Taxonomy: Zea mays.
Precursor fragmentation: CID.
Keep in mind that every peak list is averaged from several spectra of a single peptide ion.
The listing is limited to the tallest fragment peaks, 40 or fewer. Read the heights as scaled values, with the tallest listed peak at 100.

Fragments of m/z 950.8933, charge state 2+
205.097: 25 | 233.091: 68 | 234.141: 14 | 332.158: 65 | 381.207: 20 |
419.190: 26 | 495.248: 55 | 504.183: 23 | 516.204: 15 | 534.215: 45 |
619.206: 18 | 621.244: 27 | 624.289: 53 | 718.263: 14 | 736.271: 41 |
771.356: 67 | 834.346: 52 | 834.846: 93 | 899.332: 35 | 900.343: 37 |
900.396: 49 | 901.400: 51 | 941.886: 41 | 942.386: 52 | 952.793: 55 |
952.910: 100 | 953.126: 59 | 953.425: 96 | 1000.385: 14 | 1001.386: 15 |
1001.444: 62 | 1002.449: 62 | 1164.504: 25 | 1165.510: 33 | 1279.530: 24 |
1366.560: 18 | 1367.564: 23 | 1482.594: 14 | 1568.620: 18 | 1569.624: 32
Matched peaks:
234.141,y2
381.207,y3
901.400,y7
1002.449,y8
1165.510,y9
1367.564,y11
1482.594,y12
1569.624,y13
834.846,y14++
900.343,y15++
233.091,b2
332.158,b3
419.190,b4
534.215,b5
621.244,b6
736.271,b7
899.332,b8
1000.385,b9
516.204,b5-H2O
718.263,b7-H2O
205.097,a2
941.886,precursor-H2O++
942.386,precursor-NH3++
1001.386,b9 M+1
Leading candidate: TMVSDSDYTEFEN[Deamidated]FSK
Est. probability: 99%
Close rivals: none found
PTMs: deamidation on N13 | Monoisotopic mass: 1899.7720 Da | Share of listed intensity explained: 53% | Cleavages seen: 11 of 15 | Order not shown by the fragments: E10-N13, S15-K16